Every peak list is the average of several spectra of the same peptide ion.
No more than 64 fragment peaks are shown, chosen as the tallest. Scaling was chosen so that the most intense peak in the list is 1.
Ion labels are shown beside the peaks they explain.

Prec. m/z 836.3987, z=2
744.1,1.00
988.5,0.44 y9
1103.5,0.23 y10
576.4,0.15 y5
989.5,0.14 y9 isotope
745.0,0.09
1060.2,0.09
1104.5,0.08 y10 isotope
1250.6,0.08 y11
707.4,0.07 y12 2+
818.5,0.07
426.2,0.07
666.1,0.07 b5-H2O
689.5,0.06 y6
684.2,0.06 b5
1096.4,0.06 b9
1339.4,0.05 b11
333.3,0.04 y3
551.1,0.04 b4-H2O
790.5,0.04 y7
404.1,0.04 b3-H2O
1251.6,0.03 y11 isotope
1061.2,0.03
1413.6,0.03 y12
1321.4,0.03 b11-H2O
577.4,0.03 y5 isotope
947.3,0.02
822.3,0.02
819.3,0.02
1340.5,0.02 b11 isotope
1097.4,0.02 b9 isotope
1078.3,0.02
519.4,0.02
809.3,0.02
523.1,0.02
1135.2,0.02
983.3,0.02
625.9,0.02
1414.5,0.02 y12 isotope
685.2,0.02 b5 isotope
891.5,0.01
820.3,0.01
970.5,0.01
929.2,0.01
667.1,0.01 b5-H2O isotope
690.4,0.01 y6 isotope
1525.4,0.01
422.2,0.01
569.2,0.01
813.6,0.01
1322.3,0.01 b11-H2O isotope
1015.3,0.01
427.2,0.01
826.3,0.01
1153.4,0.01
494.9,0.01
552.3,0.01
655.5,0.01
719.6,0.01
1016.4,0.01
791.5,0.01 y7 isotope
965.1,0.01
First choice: EEYFDPTTLGWSVK - very high
Modified residues: none | Chemical formula: C78H110N16O25 | Share of listed intensity explained: 52% | Bond coverage: 8 of 13 | Species: Gallus gallus | Stretches of unproven order: P6-T7, G10-W11, S12-K14

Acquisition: In terms of species, the sample is from Gallus gallus. Fragmentation: CID. MS2 resolution: low (0.5 m/z tolerance).